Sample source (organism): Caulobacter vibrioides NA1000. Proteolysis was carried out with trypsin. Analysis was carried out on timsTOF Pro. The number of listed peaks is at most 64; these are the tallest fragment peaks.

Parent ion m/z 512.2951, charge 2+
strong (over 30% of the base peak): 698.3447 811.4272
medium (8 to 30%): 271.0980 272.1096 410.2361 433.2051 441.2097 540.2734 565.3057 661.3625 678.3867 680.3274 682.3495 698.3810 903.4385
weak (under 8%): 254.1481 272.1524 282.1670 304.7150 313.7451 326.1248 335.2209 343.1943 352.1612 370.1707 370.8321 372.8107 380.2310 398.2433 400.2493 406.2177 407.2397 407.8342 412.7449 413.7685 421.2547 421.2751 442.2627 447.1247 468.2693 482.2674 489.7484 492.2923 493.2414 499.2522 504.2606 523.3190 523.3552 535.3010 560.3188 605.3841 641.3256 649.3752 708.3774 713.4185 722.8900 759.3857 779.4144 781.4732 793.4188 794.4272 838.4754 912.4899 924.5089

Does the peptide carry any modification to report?
No, none.

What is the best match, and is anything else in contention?
VILGTVAVHD [99%]

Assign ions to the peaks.
352.16: y3-H2O
370.17: y3
406.22: y8++
407.24: VAVH internal
441.21: y4
540.27: y5
641.33: y6
680.33: y7-H2O
698.34: y7
793.42: y8-H2O
811.43: y8
924.51: y9

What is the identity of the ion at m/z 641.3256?
The peak at m/z 641.3256 comes from y6, that is, the last 6 residues (TVAVHD), charge 1+.

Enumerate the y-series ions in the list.
y3, y4, y5, y6, y7, y8 and y9.

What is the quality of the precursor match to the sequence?
A theoretical m/z of 512.2953 puts the error at -0.4 ppm.

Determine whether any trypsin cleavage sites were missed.
There are none.